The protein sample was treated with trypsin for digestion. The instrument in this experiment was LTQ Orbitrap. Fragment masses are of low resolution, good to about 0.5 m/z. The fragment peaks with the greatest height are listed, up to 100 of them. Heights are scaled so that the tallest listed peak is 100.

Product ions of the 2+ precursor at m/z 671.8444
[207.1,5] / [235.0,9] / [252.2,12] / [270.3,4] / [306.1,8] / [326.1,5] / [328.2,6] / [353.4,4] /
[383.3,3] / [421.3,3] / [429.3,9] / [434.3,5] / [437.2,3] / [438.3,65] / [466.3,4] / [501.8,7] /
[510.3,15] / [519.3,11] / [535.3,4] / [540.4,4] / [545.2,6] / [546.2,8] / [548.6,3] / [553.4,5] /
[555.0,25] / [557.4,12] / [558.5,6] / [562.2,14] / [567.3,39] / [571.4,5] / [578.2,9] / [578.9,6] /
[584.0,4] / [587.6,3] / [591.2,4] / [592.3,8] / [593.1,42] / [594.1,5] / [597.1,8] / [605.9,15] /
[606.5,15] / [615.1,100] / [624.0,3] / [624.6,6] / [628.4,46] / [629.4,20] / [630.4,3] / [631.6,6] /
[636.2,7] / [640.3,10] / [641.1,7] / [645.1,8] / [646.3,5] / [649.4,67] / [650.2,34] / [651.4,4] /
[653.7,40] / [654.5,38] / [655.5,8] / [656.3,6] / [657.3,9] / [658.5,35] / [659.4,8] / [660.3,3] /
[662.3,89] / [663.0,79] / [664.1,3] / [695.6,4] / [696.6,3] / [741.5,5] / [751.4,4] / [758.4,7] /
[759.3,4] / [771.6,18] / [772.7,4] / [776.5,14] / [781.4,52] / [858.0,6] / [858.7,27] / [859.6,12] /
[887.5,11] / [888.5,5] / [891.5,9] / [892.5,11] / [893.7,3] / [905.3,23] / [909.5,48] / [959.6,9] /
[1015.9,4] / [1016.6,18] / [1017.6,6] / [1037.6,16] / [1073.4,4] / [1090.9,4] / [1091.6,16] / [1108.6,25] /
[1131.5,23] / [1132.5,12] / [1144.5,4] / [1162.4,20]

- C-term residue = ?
  Arginine, i.e. R.

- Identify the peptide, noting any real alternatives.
  AYAQQLTEWAR[Label:13C(6)]
Estimated confidence: 0.99

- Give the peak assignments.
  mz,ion
252.2,y2
438.3,y3
567.3,y4
781.4,y6
909.5,y7
1037.6,y8
519.3,y8^2+
1108.6,y9
555.0,y9^2+
235.0,b2
306.1,b3
434.3,b4
562.2,b5
776.5,b7
905.3,b8
1091.6,b9
891.5,y7-H2O
892.5,y7-NH3
545.2,b5-NH3
657.3,b6-H2O
758.4,b7-H2O
887.5,b8-H2O
1144.5,b10-H2O
207.1,a2
663.0,prec-H2O^2+
893.7,y7-NH3 M+1

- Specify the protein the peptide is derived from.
  Protein kinase C and casein kinase substrate in neurons protein 2 (Pacsin2, Q9WVE8), residues 54 to 64.